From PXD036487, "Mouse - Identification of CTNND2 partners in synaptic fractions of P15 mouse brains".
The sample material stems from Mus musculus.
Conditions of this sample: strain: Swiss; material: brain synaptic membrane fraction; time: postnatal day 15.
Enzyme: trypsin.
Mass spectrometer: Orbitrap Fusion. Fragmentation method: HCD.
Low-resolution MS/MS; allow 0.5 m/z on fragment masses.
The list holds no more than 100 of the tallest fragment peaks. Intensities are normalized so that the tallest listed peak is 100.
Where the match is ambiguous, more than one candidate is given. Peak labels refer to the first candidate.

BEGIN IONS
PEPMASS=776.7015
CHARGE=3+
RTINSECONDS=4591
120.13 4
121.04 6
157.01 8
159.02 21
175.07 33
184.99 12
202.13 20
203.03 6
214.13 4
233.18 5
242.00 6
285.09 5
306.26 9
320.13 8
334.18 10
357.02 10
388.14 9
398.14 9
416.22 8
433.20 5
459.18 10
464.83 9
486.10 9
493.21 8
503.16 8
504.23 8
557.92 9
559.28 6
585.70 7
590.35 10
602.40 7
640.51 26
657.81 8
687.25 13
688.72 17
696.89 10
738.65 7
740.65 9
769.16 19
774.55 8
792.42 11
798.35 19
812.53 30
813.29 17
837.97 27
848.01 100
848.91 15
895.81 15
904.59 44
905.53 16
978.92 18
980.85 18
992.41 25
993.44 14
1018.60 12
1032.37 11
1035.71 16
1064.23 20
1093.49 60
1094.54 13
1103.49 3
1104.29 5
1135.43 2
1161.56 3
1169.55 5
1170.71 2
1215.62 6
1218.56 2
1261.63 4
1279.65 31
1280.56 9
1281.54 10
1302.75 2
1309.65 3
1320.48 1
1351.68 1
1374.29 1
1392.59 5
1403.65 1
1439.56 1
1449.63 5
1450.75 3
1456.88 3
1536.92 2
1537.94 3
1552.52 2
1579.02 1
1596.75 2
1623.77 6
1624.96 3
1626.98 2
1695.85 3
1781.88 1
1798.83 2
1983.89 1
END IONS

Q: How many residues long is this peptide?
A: The peptide has 21 residues.

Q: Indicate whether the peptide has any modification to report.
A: Nope.

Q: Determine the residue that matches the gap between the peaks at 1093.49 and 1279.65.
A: For a gap of 186.16, the match is tryptophan (W), with residue mass 186.08.

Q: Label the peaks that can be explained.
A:
- 175.07: y1+
- 590.35: y4+
- 792.42: y6+
- 992.41: y8+
- 1093.49: y9+
- 1279.65: y10+
- 640.51: y10++
- 1392.59: y11+
- 696.89: y11++
- 464.83: y11+++
- 1449.63: y12+
- 848.01: y15++
- 904.59: y16++
- 1035.71: y18++
- 1064.23: y19++
- 202.13: b2+
- 157.01: y1-H2O+
- 285.09: y2-H2O+
- 1261.63: y10-H2O+
- 184.99: b2-NH3+
- 242.00: b3-NH3+
- 357.02: b4-NH3+
- 503.16: b5-H2O+
- 504.23: b5-NH3+
- 493.21: a5+
- 687.25: b7-H2O+ or y5-H2O+
- 769.16: y13++ or b15++
- 812.53: y14++ or b16++
- 120.13: Imm-F
- 159.02: Imm-W
- 993.44: y8+ M+1
- 1094.54: y9+ M+1
- 1280.56: y10+ M+1
- 1450.75: y12+ M+1

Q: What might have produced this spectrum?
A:
#1 SNGDFLASSGLWTAESDTWKR [99%]

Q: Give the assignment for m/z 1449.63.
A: m/z 1449.63 is assigned as y12+, that is, the last 12 residues (GLWTAESDTWKR), charge 1+.